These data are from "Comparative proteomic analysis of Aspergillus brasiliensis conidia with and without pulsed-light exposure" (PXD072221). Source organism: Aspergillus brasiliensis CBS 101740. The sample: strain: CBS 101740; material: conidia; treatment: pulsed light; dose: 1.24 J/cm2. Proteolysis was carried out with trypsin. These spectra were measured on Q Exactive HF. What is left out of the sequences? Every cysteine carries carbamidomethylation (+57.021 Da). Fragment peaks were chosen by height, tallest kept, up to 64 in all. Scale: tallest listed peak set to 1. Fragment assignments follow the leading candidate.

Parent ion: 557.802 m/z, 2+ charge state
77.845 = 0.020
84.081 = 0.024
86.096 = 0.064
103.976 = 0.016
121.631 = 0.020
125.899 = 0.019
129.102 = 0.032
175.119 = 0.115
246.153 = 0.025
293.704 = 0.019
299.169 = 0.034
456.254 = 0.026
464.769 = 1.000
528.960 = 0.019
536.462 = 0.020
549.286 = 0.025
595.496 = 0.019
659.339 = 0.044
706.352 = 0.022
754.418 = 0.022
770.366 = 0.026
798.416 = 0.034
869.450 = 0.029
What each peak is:
| m/z | ion |
|---|---|
| 464.769 | y8++ |
| 175.119 | y1 |
| 86.096 | L/I immonium |
| 659.339 | y6 |
| 798.416 | y7-NH3 |
| 869.450 | b8 |
| 770.366 | b7 |
| 456.254 | b4 |
| 549.286 | precursor-NH3++ |
| 246.153 | y2 |
First choice: ADIRENAVAR (very high, 99%)
Molecular formula: C45H79N17O16
Explained intensity: 83%
Backbone bonds with an ion: 5 of 9
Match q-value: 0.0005
Protein: Ribosomal eL28/Mak16 domain-containing protein (ASPBRDRAFT_198802, A0A1L9UC31)
Residues: 112-121